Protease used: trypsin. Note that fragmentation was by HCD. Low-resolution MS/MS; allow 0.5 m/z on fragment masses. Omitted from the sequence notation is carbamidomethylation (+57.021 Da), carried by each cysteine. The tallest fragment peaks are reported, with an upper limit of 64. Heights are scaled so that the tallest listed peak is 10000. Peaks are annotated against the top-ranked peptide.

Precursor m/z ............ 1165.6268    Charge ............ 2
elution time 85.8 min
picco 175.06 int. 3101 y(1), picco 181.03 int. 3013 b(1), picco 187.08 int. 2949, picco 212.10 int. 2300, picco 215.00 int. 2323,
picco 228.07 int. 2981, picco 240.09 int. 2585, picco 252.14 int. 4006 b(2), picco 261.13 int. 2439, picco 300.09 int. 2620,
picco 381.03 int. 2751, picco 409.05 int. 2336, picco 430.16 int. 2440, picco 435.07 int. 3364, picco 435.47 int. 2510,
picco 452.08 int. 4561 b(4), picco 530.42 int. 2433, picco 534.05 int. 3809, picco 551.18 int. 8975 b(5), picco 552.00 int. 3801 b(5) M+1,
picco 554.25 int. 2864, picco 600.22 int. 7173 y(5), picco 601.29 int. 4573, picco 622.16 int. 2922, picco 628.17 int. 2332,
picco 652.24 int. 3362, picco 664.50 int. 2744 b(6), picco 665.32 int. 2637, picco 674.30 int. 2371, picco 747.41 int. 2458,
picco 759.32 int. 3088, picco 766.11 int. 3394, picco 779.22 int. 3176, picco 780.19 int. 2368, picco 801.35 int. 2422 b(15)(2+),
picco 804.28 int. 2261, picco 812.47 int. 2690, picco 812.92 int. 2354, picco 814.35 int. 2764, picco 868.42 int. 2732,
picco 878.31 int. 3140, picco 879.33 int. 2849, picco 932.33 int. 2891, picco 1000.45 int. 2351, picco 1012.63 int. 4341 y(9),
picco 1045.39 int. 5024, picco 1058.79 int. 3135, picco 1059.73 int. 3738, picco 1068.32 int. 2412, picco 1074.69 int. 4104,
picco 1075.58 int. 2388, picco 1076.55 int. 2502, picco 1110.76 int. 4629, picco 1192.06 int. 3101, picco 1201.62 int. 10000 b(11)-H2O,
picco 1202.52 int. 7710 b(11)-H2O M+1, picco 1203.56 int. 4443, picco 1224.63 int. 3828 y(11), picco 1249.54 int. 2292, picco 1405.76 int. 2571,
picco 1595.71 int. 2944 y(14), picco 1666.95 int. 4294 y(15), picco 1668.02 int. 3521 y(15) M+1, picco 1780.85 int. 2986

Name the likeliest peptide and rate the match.
- [+43.0058]-HAAEVLAQENLVGLLEPINTR (85%)
- other (15%)